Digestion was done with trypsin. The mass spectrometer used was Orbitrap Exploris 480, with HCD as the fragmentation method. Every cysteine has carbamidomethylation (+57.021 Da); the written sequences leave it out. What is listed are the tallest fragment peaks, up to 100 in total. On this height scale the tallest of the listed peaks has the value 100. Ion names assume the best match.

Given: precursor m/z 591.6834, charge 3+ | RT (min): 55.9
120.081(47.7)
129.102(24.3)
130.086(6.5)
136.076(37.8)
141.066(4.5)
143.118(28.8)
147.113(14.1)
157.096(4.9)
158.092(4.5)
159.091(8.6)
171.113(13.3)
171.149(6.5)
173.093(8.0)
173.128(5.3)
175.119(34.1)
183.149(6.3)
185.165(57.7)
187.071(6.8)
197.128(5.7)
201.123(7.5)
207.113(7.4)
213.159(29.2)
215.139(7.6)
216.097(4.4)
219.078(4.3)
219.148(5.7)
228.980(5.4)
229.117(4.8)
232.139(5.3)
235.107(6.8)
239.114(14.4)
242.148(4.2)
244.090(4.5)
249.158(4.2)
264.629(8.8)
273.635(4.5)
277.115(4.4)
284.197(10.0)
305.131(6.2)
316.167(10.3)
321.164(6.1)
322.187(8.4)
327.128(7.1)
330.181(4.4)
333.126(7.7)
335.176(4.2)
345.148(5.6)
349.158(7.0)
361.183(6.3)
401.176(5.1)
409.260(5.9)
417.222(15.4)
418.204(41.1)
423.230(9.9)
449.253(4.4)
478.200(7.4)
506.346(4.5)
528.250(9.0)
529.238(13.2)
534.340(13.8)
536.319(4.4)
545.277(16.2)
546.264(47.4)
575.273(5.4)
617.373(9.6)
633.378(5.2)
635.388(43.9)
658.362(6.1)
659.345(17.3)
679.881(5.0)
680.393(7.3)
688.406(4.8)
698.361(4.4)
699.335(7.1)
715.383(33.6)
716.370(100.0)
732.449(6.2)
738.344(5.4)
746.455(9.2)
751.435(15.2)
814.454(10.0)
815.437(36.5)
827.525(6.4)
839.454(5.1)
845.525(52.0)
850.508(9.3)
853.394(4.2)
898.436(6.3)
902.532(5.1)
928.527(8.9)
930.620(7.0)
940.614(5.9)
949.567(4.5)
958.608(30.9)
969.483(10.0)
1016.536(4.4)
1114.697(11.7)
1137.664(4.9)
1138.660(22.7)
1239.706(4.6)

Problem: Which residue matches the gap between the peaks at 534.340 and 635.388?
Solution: A difference of 101.048 is observed; it matches threonine (T), residue mass 101.048.

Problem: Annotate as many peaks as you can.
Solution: 175.12 -> y1+ | 361.18 -> y3+ | 418.20 -> y4+ | 546.26 -> y5+ | 273.64 -> y5++ | 659.35 -> y6+ | 330.18 -> y6++ | 716.37 -> y7+ | 815.44 -> y8+ | 928.53 -> y9+ | 1138.66 -> y11+ | 1239.71 -> y12+ | 213.16 -> b2+ | 284.20 -> b3+ | 534.34 -> b5+ | 635.39 -> b6+ | 845.53 -> b8+ | 958.61 -> b9+ | 1114.70 -> b11+ | 158.09 -> y1-NH3+ | 401.18 -> y4-NH3+ | 529.24 -> y5-NH3+ | 679.88 -> y13-H2O++ | 617.37 -> b6-H2O+ | 185.17 -> a2+ | 506.35 -> a5+ | 930.62 -> a9+ | 129.10 -> internal VG-CO | 143.12 -> internal GL-CO | 157.10 -> internal VG | 171.11 -> internal GL | 187.07 -> internal GQ[Deamidated] | 239.11 -> internal HT | 242.15 -> internal LQ | 322.19 -> internal AIH | 449.25 -> internal IHTP

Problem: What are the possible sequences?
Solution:
1) VIAIHTPLLVGLQGGQ[Deamidated]R - 95%